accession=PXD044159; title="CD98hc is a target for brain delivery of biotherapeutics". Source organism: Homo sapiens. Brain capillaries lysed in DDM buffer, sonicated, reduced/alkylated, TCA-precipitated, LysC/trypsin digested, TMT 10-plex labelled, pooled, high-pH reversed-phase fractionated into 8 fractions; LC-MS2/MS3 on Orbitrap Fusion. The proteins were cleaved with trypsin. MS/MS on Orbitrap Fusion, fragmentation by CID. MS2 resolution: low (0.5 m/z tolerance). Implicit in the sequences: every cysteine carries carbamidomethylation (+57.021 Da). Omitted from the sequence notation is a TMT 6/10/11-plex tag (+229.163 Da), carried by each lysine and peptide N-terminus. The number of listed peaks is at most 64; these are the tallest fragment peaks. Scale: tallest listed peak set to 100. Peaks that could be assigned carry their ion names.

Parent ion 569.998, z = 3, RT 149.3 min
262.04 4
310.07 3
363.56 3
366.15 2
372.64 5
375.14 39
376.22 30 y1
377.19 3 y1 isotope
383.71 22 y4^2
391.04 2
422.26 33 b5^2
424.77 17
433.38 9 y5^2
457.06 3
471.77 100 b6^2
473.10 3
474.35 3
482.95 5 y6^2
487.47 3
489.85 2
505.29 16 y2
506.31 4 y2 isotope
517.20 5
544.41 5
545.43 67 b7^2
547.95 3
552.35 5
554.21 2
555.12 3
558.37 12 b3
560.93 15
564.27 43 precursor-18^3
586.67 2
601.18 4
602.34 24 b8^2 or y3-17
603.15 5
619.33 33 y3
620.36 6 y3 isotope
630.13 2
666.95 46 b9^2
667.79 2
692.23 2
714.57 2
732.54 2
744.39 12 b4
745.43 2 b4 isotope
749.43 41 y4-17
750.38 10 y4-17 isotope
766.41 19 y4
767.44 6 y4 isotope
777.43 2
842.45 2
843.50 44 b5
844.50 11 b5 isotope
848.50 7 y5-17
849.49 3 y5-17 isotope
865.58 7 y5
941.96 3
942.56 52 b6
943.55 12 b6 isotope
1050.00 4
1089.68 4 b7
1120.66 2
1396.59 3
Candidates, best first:
1) LNTWVVFNEK | 99%
PTMs: only the fixed ones
Chemical formula: C75[13C]8H128N16[15N]2O20
Backbone bonds with an ion: 7 of 9
Measured neutral mass: 1706.972 Da